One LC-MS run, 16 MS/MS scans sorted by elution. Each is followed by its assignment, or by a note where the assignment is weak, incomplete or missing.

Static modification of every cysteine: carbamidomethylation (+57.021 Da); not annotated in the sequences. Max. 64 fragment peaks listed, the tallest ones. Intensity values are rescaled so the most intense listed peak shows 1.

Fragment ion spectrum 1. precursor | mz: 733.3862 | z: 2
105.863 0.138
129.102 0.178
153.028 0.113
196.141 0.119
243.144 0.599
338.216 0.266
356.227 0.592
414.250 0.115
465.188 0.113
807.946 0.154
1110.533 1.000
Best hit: KNLPEYQVAFEK
ID confidence: 0.60
Competing matches: none in contention
Marked peaks: y9 = 1110.533, b2 +KN = 243.144, b3 +L = 356.227, y1-H2O = 129.102, b3-H2O = 338.216

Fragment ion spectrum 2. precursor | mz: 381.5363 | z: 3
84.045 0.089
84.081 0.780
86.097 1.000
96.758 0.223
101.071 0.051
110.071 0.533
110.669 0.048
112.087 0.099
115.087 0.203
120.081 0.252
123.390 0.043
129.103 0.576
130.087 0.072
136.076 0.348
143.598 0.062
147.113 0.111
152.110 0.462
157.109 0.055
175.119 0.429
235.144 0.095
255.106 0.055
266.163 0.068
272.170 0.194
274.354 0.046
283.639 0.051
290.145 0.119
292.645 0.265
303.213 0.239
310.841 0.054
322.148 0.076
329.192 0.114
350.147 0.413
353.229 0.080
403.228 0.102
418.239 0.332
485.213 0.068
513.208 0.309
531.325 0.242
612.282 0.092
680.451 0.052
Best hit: [Gln->pyro-Glu]-QTHYVLDRK
ID confidence: 0.99
Competing matches: none in contention
Marked peaks: y1 +K = 147.113, y2 +R = 303.213, y2^2 = 152.110, y3 +D = 418.239, y4 +L = 531.325, y4^2 = 266.163, y7^3 +HYV = 310.841, b3 +[Gln->pyro-Glu]-QTH = 350.147, b4 +Y = 513.208, b5 +V = 612.282, y1-H2O = 129.103, y1-NH3 = 130.087, y2-NH3^2 = 143.598, a1 = 84.045, a3 = 322.148, a4 = 485.213, Imm-K-NH3 = 84.081, Imm-L/I = 86.097, Imm-Q = 101.071, Imm-H = 110.071, Imm-R-NH3 = 112.087, Imm-Y = 136.076

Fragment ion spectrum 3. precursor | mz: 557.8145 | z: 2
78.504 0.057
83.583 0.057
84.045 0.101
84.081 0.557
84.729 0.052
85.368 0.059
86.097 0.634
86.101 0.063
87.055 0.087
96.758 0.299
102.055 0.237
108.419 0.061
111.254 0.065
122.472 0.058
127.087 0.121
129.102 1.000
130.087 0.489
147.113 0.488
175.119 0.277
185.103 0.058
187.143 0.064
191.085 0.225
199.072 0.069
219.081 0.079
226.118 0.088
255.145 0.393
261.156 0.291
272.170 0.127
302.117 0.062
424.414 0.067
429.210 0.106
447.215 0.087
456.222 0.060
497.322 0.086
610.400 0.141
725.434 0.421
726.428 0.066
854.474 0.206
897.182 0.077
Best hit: RVAGLIDENK
ID confidence: 0.99
Competing matches: none in contention
Marked peaks: y1 +K = 147.113, y2 +N = 261.156, b5 = 497.322, b6 +I = 610.400, b7 +D = 725.434, b8 +E = 854.474, y1-H2O = 129.102, y1-NH3 = 130.087, Imm-E-H2O = 84.045, Imm-K-NH3 = 84.081, Imm-L/I = 86.097, Imm-N = 87.055, Imm-E = 102.055

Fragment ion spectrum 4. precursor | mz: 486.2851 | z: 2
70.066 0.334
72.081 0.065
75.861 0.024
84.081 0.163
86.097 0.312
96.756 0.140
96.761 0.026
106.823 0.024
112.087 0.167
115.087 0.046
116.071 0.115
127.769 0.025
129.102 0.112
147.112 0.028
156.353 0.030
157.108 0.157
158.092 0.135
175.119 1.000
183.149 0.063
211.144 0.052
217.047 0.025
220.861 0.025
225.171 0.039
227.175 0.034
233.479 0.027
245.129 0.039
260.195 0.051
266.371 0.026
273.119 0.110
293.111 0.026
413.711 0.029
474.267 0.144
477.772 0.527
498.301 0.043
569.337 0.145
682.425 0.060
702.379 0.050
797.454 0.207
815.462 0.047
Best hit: RLVEALDR
ID confidence: 0.99
Competing matches: none in contention
Marked peaks: y1 +R = 175.119, y4 +ALD = 474.267, y6 +VE = 702.379, y7 +L = 815.462, b4 = 498.301, b5 +A = 569.337, b6 +L = 682.425, b7 +D = 797.454, y1-H2O = 157.108, y1-NH3 = 158.092, y2-NH3 = 273.119, prec-NH3^2 = 477.772, Imm-V = 72.081, Imm-L/I = 86.097, Imm-R-NH3 = 112.087

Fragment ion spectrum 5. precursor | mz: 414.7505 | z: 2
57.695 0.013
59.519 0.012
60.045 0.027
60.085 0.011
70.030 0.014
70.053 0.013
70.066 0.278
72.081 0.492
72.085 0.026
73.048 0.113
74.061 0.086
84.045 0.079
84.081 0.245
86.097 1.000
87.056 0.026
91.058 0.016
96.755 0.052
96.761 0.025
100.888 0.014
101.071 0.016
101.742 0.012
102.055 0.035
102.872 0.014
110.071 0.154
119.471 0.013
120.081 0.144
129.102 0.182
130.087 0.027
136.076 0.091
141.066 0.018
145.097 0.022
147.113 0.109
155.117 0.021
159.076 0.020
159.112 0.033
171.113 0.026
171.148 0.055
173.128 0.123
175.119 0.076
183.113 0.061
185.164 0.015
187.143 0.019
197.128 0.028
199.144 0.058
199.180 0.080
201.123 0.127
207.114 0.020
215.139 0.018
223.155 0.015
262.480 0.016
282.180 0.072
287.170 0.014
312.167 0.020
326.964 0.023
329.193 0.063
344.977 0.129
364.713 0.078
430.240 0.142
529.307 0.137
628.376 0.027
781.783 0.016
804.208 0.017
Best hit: LSVVTPGR
ID confidence: 0.99
Competing matches: none in contention
Marked peaks: y1 +R = 175.119, y3 +PG = 329.193, y4 +T = 430.240, y5 +V = 529.307, y6 +V = 628.376, b2 +LS = 201.123, y3-NH3 = 312.167, b2-H2O = 183.113, b3-H2O = 282.180, a2 = 173.128, int. VV-CO = 171.148, int. VV = 199.144, Imm-S = 60.045, Imm-P = 70.066, Imm-V = 72.081, Imm-T = 74.061, Imm-L/I = 86.097

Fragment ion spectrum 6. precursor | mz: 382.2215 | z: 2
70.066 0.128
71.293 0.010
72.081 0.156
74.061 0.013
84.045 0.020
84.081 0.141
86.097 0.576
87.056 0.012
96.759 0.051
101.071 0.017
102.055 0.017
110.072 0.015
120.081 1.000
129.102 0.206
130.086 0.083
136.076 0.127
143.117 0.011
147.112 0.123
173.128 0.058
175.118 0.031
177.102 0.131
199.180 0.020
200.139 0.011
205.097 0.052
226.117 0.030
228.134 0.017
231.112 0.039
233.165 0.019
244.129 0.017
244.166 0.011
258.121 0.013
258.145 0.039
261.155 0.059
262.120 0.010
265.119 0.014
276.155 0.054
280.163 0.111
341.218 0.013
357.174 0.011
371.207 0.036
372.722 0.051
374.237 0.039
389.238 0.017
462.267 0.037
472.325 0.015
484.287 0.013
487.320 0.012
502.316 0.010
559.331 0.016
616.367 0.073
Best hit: FGGLIEK
ID confidence: 0.99
Competing matches: none in contention
Marked peaks: y1 +K = 147.112, y2 +E = 276.155, y3 +I = 389.238, y4 +L = 502.316, y6 +GG = 616.367, b2 +FG = 205.097, b3 +G = 262.120, y1-H2O = 129.102, y1-NH3 = 130.086, y2-H2O = 258.145, a2 = 177.102, int. GGL = 228.134, int. GGLI = 341.218, Imm-E-H2O = 84.045, Imm-K-NH3 = 84.081, Imm-L/I = 86.097, Imm-E = 102.055, Imm-F = 120.081

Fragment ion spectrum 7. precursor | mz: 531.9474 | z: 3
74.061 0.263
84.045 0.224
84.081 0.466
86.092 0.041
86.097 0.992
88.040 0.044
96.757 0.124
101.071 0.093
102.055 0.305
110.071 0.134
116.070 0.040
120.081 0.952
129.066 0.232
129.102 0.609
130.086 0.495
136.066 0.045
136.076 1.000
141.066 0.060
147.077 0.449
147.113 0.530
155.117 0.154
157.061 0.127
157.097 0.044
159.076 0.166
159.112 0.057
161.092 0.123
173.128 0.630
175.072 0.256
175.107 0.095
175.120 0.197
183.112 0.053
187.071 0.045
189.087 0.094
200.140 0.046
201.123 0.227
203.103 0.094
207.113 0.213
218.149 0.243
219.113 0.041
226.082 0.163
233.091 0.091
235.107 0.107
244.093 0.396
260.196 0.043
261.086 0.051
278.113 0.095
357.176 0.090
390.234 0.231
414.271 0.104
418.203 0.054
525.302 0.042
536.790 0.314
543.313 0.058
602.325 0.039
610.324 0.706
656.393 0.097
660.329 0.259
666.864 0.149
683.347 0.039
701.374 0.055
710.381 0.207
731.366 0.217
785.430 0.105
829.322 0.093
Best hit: SSSIFGSARPVDTAAK
ID confidence: 0.99
Competing matches: none in contention
Marked peaks: y1 +K = 147.113, y1^2 = 74.061, y2 +A = 218.149, y4 +TA = 390.234, y11^2 = 536.790, y12^2 +F = 610.324, y13^2 +I = 666.864, y14^2 +S = 710.381, b2 +SS = 175.072, y1-H2O = 129.102, y1-NH3 = 130.086, y2-H2O = 200.140, y2-NH3 = 201.123, b2-H2O = 157.061, b3-H2O = 244.093, b4-H2O = 357.176, a2 = 147.077, int. SA-H2O = 141.066, int. SA = 159.076, Imm-K-NH3 = 84.081, Imm-L/I = 86.097, Imm-D = 88.040, Imm-F = 120.081

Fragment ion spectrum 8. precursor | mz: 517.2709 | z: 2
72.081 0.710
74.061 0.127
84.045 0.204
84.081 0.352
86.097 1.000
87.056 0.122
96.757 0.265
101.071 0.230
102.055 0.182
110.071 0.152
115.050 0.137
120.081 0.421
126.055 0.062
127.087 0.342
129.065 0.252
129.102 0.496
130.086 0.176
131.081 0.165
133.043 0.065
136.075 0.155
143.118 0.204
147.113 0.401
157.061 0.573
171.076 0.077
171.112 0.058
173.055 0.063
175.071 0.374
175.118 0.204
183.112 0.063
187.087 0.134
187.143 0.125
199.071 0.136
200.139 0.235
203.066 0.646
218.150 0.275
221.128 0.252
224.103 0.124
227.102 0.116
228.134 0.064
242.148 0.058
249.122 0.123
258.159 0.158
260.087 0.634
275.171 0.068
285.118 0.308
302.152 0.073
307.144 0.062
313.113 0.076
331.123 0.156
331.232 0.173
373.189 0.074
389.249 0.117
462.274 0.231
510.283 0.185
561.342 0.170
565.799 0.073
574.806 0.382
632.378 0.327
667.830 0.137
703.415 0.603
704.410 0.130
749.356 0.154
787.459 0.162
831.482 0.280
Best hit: SDGAAAVMLAK
ID confidence: 0.99
Competing matches: none in contention
Marked peaks: y1 +K = 147.113, y2 +A = 218.150, y3 +L = 331.232, y4 +M = 462.274, y5 +V = 561.342, y6 +A = 632.378, y7 +A = 703.415, y9 +GA = 831.482, b2 +SD = 203.066, b3 +G = 260.087, b4 +A = 331.123, y1-H2O = 129.102, y1-NH3 = 130.086, y2-H2O = 200.139, b4-H2O = 313.113, a2 = 175.071, int. GA-CO = 101.071, int. GA = 129.065, int. AV-CO = 143.118, int. AV = 171.112, int. DG = 173.055, int. AAV = 242.148, int. AVM = 302.152, int. AAVM = 373.189, Imm-V = 72.081, Imm-K-NH3 = 84.081, Imm-L/I = 86.097

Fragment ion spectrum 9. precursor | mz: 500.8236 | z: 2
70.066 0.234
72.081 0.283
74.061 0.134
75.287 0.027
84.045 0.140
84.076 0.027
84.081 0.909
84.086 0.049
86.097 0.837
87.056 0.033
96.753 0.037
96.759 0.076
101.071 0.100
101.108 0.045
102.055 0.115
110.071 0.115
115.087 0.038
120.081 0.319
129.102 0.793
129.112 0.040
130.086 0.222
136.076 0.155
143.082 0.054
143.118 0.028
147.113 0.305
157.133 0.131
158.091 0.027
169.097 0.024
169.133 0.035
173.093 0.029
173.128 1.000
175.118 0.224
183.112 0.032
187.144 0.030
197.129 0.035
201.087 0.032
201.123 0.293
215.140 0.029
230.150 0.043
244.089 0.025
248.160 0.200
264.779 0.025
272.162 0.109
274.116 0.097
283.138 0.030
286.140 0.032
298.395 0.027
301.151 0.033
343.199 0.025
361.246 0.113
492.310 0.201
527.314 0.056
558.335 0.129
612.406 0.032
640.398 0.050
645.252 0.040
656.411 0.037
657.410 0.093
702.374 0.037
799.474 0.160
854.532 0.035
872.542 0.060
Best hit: KGDLIILTK
ID confidence: 0.99
Competing matches: none in contention
Marked peaks: y1 +K = 147.113, y2 +T = 248.160, y3 +L = 361.246, y8 = 872.542, b3 +KGD = 301.151, b5 +LI = 527.314, b6 +I = 640.398, b8 +LT = 854.532, y1-H2O = 129.102, y1-NH3 = 130.086, y2-H2O = 230.150, b2-NH3 = 169.097, b3-H2O = 283.138, a1 = 101.108, a6 = 612.406, prec-NH3^2 = 492.310, int. GDL = 286.140, Imm-T = 74.061, Imm-K-NH3 = 84.081, Imm-L/I = 86.097
Likely also present: TVAAVAAQLR, charge 2, m/z 500.30; its peaks: y1 = 175.118, b2 = 201.123, b3 = 272.162, b4 = 343.199, y5 = 558.335, y8 = 799.474

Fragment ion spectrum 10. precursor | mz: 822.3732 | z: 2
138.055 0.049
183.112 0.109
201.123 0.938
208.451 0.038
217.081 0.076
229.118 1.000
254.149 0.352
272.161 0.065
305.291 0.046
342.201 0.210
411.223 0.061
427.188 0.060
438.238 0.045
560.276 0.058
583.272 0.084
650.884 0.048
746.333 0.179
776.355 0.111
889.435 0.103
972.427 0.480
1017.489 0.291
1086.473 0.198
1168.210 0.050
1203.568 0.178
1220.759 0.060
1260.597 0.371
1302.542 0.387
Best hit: DLISENPEYSDSFK
ID confidence: 0.90
Competing matches: none in contention
Marked peaks: y5 = 583.272, y6 +Y = 746.333, y8 +PE = 972.427, y9 +N = 1086.473, y11 +SE = 1302.542, b2 +DL = 229.118, b3 +I = 342.201, b4-H2O = 411.223, a2 = 201.123, int. SE = 217.081

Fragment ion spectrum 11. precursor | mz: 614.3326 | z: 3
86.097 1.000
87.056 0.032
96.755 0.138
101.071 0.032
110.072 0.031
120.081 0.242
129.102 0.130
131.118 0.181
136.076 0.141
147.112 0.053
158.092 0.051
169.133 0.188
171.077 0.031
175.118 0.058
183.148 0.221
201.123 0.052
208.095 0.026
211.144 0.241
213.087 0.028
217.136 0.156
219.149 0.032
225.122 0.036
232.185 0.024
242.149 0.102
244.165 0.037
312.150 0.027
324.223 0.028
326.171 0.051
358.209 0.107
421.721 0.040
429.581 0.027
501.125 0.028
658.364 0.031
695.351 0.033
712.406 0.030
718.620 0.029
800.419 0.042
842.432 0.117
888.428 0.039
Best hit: LQPLFVSVDPERDTPK
ID confidence: 0.90
Competing matches: none in contention
Marked peaks: y1 +K = 147.112, y2 +P = 244.165, y7 = 842.432, y7^2 = 421.721, y12^2 = 695.351, y14^2 +PL = 800.419, b2 +LQ = 242.149, y1-H2O = 129.102, b2-NH3 = 225.122, int. PL-CO = 183.148, int. PL = 211.144, int. DP = 213.087, int. PLF = 358.209, Imm-L/I = 86.097, Imm-Q = 101.071, Imm-F = 120.081

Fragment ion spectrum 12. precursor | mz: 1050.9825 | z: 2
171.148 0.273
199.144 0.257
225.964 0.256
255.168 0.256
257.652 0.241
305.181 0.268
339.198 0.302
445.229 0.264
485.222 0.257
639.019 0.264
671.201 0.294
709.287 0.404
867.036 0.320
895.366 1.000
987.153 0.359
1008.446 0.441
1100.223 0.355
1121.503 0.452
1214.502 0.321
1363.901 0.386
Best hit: VVTGSGDNSYIIWDCETGK
ID confidence: 0.90
Competing matches: none in contention
Marked peaks: y3 +TGK = 305.181, y6 +DCE = 709.287, y7 +W = 895.366, y8 +I = 1008.446, b2 +VV = 199.144, b4-H2O = 339.198, a2 = 171.148

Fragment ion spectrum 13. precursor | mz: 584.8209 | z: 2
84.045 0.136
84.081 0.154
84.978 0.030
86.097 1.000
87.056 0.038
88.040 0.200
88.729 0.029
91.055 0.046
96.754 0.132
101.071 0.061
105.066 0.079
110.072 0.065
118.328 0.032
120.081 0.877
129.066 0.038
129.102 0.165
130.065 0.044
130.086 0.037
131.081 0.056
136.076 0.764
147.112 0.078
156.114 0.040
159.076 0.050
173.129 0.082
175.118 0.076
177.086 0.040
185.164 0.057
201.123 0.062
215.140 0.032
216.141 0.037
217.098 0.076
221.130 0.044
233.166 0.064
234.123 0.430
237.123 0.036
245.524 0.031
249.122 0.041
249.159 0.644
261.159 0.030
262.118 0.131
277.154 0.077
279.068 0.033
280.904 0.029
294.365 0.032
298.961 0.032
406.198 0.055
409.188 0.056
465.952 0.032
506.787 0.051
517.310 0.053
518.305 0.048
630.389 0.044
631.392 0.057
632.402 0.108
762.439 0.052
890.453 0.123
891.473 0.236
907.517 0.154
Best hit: NFFQSTALLK
ID confidence: 0.85
Competing matches: none in contention
Marked peaks: y1 +K = 147.112, y6 = 632.402, y8 +FQ = 907.517, b2 +NF = 262.118, b3 +F = 409.188, y1-H2O = 129.102, y1-NH3 = 130.086, a1 = 87.056, a2 = 234.123, Imm-Q-NH3 = 84.045, Imm-K-NH3 = 84.081, Imm-L/I = 86.097, Imm-Q = 101.071, Imm-F = 120.081

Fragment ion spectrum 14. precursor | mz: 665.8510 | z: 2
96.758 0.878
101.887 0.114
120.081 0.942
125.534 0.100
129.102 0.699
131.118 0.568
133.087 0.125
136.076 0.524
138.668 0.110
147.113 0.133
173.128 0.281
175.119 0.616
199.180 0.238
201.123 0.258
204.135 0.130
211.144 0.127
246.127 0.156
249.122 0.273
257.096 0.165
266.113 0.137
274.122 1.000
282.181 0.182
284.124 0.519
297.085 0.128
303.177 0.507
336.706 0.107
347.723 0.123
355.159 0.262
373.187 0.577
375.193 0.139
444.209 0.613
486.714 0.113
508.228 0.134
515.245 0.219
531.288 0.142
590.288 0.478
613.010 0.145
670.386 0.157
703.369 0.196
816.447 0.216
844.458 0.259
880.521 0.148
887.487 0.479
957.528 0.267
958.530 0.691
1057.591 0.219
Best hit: [Acetyl]-ATSAAALLSQAER
ID confidence: 0.99
Competing matches: none in contention
Marked peaks: y1 +R = 175.119, y3 +AE = 375.193, y5 +SQ = 590.288, y6 +L = 703.369, y7 +L = 816.447, y8 +A = 887.487, y9 +A = 958.530, b5 = 444.209, b6 +A = 515.245, b3-H2O = 284.124, b4-H2O = 355.159

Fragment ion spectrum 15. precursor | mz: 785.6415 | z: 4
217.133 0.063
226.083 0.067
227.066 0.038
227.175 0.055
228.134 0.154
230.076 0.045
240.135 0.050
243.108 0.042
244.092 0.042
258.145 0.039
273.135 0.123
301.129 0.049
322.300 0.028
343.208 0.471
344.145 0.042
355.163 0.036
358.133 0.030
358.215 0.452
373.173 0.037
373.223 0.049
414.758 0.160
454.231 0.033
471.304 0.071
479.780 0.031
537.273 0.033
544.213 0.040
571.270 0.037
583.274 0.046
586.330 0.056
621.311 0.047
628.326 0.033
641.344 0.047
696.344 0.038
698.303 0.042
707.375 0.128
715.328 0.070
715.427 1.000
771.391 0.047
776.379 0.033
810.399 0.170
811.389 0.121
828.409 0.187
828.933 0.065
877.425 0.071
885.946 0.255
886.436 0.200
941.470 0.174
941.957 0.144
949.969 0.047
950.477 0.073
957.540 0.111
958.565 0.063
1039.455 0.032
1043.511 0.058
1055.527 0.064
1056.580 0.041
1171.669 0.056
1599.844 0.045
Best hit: EKDVENILNWQDNQNQDVEIPFKPAR
ID confidence: 0.99
Competing matches: none in contention
Marked peaks: y3 +PAR = 343.208, y4 +K = 471.304, y6 +PF = 715.427, y6^2 = 358.215, y7^2 +I = 414.758, y8 +E = 957.540, y10 +DV = 1171.669, y10^2 = 586.330, y12^2 +NQ = 707.375, y15^2 +DNQ = 885.946, y16^2 +Q = 949.969, y19^3 +LNW = 771.391, b2 +EK = 258.145, b3 +D = 373.173, b6 +VEN = 715.328, b7 +I = 828.409, b9 +LN = 1055.527, b10^2 +W = 621.311, y11-H2O^2 = 641.344, y15-NH3^2 = 877.425, y16-NH3^2 = 941.470, b2-H2O = 240.135, b3-H2O = 355.163, b4-H2O = 454.231, b5-H2O = 583.274, b6-NH3 = 698.303, b7-H2O = 810.399, b7-NH3 = 811.389, int. EN-H2O = 226.083, int. IL = 227.175, int. NI = 228.134, int. DN = 230.076, int. NQ = 243.108, int. EN = 244.092, int. NW-CO = 273.135, int. NW = 301.129, int. DVE = 344.145, int. QDN = 358.133, int. PFK = 373.223, int. NWQD = 544.213, y16^2+i = 950.477

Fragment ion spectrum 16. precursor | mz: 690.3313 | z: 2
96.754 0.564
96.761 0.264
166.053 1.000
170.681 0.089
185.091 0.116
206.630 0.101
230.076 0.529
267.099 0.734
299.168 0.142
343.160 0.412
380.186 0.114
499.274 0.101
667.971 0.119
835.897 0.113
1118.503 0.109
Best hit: NDIVNAIMELTM[Oxidation]
ID confidence: 0.90
Competing matches: none in contention
Marked peaks: y1 +M[Oxidation] = 166.053, y2 +T = 267.099, y3 +L = 380.186, b2 +ND = 230.076, b3 +I = 343.160, int. NAI = 299.168

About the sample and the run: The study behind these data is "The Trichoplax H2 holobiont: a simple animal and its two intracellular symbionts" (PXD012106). The sample under study is from Trichoplax sp. H2. Recorded for this sample: material: whole animals. Enzyme: trypsin. Spectra from Q Exactive, fragmentation method HCD.